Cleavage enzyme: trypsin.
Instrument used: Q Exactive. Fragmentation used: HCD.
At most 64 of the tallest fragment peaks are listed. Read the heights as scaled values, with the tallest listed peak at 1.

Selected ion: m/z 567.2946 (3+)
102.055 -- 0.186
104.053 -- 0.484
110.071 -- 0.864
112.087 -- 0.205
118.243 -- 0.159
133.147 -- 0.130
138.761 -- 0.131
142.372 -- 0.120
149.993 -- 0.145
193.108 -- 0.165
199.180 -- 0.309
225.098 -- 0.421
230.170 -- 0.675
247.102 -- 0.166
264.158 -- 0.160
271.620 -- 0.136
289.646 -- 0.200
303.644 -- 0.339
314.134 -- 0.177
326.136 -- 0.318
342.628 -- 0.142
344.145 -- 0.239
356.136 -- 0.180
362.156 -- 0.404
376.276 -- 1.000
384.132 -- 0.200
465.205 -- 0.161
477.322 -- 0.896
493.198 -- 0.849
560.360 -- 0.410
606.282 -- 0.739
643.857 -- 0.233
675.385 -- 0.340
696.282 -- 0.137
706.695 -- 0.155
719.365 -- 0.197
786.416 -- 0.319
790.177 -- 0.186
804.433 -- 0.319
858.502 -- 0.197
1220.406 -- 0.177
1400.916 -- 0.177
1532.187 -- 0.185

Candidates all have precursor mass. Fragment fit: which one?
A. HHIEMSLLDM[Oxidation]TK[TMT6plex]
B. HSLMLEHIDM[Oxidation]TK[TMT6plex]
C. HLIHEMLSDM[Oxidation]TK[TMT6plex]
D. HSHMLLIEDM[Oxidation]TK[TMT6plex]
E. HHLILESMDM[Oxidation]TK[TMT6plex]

D
Compare the matched b and y ions: 2 for A, 3 for B, 2 for C, 9 for D and 2 for E.

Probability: 99%
Fragment ions: 376.28 (y1), 477.32 (y2), 225.10 (b2), 362.16 (b3), 493.20 (b4), 247.10 (b4²⁺), 606.28 (b5), 303.64 (b5²⁺), 719.37 (b6), 560.36 (y3-CH4SO), 675.39 (y4-CH4SO), 804.43 (y5-CH4SO), 344.15 (b3-H2O), 465.21 (a4), 356.14 (int. SHM), 102.06 (imm. E), 104.05 (imm. M), 110.07 (imm. H), 230.17 (tag ion)